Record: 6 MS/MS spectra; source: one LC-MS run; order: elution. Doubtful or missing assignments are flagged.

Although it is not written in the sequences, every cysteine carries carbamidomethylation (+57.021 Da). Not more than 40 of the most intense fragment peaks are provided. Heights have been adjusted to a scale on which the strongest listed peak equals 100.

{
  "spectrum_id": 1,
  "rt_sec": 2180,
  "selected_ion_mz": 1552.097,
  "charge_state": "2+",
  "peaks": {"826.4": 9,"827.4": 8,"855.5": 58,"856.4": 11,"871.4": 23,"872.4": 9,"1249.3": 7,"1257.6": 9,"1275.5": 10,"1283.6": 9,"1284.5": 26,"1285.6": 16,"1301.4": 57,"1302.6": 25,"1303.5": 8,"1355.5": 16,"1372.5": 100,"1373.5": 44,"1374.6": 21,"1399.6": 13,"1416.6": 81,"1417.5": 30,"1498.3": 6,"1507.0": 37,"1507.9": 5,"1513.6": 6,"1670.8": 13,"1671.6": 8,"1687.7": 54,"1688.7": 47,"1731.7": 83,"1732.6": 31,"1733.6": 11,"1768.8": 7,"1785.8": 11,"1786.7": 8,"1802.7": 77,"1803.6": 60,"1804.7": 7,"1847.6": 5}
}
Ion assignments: 855.5: y7+; 1301.4: y11+; 1416.6: y12+ +D; 1731.7: y15+ +AED; 871.4: b7+; 1257.6: b10+ +PCE; 1372.5: b11+ +D; 1687.7: b14+ +AED; 1802.7: b15+ +D; 1283.6: y11-H2O+; 1284.5: y11-NH3+; 1399.6: y12-NH3+; 1513.6: y13-H2O+; 1355.5: b11-NH3+; 1670.8: b14-NH3+; 1785.8: b15-NH3+; 856.4: y7+ isotope; 872.4: b7+ isotope; 1285.6: y11-NH3+ isotope; 1302.6: y11+ isotope; 1373.5: b11+ isotope; 1417.5: y12+ isotope; 1671.6: b14-NH3+ isotope; 1688.7: b14+ isotope; 1732.6: y15+ isotope; 1786.7: b15-NH3+ isotope; 1803.6: b15+ isotope
Match: RQCVPTEPCEDAEDDCGNDFQCSTGR [0.60]
Observed mass: 3102.179 Da

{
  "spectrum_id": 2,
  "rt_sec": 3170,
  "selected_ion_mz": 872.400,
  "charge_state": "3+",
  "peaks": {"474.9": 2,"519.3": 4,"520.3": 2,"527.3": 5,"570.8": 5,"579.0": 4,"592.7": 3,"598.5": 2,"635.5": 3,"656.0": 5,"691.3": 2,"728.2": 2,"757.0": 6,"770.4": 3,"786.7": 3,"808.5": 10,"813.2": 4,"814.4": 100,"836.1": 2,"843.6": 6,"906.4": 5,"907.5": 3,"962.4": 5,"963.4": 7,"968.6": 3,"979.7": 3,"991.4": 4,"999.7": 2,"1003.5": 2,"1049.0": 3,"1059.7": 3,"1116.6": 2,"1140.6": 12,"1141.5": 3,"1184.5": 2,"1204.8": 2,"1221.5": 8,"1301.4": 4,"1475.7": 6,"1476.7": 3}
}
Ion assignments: 519.3: y4+; 906.4: y8+; 1140.6: y10+ +PH; 656.0: y12++ +AV; 813.2: y15++ +WGA; 1475.7: b15+; 1049.0: b21++; 808.5: y23-H2O+++ or b24-H2O+++; 814.4: y23+++ or b24+++; 907.5: y8+ isotope; 1141.5: y10+ isotope; 1476.7: b15+ isotope
Match: SSPGGASFYHWGAAVPHSQGDALCR [0.90]
Intensity explained: 62%
Observed mass: 2614.178 Da

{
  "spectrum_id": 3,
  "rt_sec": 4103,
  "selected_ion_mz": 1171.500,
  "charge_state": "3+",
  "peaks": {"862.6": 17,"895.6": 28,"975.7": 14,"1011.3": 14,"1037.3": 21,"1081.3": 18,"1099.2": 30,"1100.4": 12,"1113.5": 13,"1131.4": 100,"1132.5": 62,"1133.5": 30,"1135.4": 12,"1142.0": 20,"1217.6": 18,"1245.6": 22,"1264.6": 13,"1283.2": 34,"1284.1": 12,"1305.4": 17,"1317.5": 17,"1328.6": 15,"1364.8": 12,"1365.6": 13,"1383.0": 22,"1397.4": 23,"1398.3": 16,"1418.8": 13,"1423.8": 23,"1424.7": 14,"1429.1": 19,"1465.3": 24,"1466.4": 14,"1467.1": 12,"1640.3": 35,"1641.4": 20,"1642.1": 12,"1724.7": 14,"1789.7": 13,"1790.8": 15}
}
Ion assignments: 1131.4: y10+; 1317.5: y12+ +SV; 1789.7: y16+; 895.6: y16++; 1011.3: y18++ +CA; 1328.6: y23++; 1465.3: y25++ +HH; 1217.6: b11+; 1364.8: b12+ +F; 862.6: b15++ +QCA; 975.7: b17++ +PE; 1142.0: b20++ +MDS; 1640.3: b29++; 1132.5: y10+ isotope; 1790.8: y16+ isotope
Match: GNEALVHHMEVFQCAPEMDSVPHFSGPCDSK [0.90]
Intensity explained: 47%
Observed mass: 3511.478 Da

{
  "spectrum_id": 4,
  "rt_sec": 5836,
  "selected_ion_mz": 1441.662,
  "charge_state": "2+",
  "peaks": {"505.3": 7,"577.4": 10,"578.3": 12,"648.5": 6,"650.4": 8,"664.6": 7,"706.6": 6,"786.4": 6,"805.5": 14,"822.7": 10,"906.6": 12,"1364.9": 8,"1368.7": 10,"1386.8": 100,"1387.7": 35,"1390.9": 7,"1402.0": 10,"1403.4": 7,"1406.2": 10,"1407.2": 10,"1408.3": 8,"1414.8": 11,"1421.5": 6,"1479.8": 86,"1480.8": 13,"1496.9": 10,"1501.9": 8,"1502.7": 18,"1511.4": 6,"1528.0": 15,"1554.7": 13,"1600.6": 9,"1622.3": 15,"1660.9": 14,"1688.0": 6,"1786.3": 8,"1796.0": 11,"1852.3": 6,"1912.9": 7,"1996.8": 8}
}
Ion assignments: 650.4: y6+; 1386.8: y12+; 1501.9: y13+ +D; 1600.6: y14+ +V; 822.7: b7+; 1496.9: b14+; 577.4: b5-NH3+; 805.5: b7-NH3+; 906.6: b8-NH3+; 1364.9: b13-NH3+; 1479.8: b14-NH3+; 1852.3: b17-H2O+; 1368.7: y12-H2O+ or y25-H2O++; 1387.7: y12+ isotope; 1480.8: b14-NH3+ isotope
Match: QRPPDLDTSSNAVDLLFFTDESGDSR [0.90]
Intensity explained: 59%
Observed mass: 2881.309 Da

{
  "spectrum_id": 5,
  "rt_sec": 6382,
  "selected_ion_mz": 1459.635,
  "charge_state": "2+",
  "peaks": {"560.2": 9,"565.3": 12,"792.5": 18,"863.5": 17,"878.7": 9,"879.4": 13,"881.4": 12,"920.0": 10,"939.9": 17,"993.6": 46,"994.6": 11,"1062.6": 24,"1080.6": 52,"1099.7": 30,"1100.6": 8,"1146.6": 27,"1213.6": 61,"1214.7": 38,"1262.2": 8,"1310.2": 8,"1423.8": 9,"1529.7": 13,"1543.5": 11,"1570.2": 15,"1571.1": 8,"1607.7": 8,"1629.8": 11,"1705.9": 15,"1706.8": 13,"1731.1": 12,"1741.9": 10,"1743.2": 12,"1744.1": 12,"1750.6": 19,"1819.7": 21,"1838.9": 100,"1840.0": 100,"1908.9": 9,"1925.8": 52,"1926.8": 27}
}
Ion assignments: 565.3: y4+; 792.5: y6+ +NI; 1099.7: y8+ +CF; 1213.6: y9+ +N; 1741.9: y14+; 1838.9: y15+ +P; 920.0: y15++; 1925.8: y16+ +S; 993.6: b8+; 1080.6: b9+ +S; 1705.9: b15+; 1819.7: b16+ +N; 1423.8: y11-NH3+; 1908.9: y16-NH3+; 1062.6: b9-H2O+; 994.6: b8+ isotope; 1100.6: y8+ isotope; 1214.7: y9+ isotope; 1706.8: b15+ isotope; 1840.0: y15+ isotope; 1926.8: y16+ isotope
Match: DPALCCYLSPGDEQVNCFNINYLR [0.90]
Intensity explained: 73%
Observed mass: 2917.255 Da

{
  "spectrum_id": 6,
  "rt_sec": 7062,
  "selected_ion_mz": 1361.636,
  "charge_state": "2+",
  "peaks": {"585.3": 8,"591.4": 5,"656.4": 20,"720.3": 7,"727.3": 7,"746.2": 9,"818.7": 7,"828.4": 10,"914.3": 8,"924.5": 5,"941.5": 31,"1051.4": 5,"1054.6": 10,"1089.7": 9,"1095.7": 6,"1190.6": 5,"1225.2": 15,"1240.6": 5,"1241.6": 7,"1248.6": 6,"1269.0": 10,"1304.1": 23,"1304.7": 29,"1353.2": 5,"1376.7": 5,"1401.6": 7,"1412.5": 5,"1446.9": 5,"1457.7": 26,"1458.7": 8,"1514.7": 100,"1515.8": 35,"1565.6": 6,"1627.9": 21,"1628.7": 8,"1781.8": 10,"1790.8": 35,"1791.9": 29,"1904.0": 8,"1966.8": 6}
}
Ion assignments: 585.3: y4+; 656.4: y5+ +A; 727.3: y6+ +A; 828.4: y7+ +T; 941.5: y8+ +L; 1054.6: y9+ +I; 1240.6: y10+ +W; 1457.7: y12+ +GC; 1514.7: y13+ +G; 1627.9: y14+ +I; 1790.8: y15+ +Y; 1904.0: y16+ +I; 1089.7: y19++ +CGG; 1225.2: y22++ +GIT; 1269.0: y23++ +S; 1304.1: y24++ +A; 1781.8: b17+; 924.5: y8-NH3+; 720.3: y12-H2O++; 914.3: b10-H2O+; 1190.6: b12-H2O+; 1248.6: b13-NH3+; 1458.7: y12+ isotope; 1515.8: y13+ isotope; 1628.7: y14+ isotope; 1791.9: y15+ isotope
Match: DASGITCGGIYIGGCWILTAAHCLR [0.99]
Intensity explained: 81%
Observed mass: 2721.257 Da

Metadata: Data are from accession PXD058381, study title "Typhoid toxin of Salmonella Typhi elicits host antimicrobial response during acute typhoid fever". Organism: Homo sapiens. Sample details: material: blood plasma, immunodepleted of 14 abundant proteins. Digestion: trypsin. Mass spectrometer: LTQ Orbitrap Elite. Fragmentation method: CID. MS2 resolution: low (0.5 m/z tolerance).